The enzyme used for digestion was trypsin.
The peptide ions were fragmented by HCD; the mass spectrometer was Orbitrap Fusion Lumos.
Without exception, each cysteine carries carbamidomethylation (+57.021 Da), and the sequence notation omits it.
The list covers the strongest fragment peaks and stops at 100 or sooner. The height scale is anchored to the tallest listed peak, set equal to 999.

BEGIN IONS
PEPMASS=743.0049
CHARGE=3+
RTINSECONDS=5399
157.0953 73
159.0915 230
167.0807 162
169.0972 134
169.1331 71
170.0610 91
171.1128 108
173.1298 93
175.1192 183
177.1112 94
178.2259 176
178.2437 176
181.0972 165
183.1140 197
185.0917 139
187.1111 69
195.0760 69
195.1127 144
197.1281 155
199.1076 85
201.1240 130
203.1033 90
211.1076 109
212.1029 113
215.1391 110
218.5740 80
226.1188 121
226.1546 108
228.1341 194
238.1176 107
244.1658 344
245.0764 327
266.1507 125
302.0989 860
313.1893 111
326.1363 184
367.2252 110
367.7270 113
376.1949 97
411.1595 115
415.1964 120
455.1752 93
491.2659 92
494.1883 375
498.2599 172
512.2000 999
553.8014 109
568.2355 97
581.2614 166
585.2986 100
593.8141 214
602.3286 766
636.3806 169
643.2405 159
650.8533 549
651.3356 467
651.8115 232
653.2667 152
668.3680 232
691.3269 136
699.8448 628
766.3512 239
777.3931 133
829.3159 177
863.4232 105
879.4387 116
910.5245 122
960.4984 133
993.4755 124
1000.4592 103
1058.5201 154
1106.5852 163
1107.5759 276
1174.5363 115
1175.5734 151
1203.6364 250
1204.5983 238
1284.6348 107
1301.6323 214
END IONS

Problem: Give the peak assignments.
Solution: y(2) at 244.17; y(3) at 411.16; y(5) at 653.27; y(6) at 766.35; y(7) at 879.44; y(8) at 993.48; y(11) at 1301.63; y(12)++ at 699.84; b(2) at 211.11; b(3) at 326.14; b(4) at 455.18; b(5) at 512.20; b(6) at 643.24; b(7) at 829.32; y(2)-H2O at 226.15; y(3)-H3PO4 at 313.19; y(3)-H3PO4++ at 157.10; y(6)-H3PO4 at 668.37; y(10)-H3PO4 at 1106.59; y(10)-H3PO4++ at 553.80; y(11)-H3PO4 at 1203.64; y(11)-H3PO4++ at 602.33; y(12)-H3PO4++ at 650.85; y(12)-NH3++ at 691.33; b(5)-H2O at 494.19; a(2) at 183.11; int PP at 195.11; int PN at 212.10; int NL at 228.13; int DE at 245.08; int DEG at 302.10; imm W at 159.09

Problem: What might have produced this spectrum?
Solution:
1. (-17.03)-QVDEGMWPPPNNLLNQS(+79.97)PK	near certain

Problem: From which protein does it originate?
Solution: SRC kinase signaling inhibitor 1 (Srcin1, Q9QWI6), residues 895 to 913.

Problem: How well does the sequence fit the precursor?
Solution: +5.0 ppm, based on a calculated m/z of 743.0012.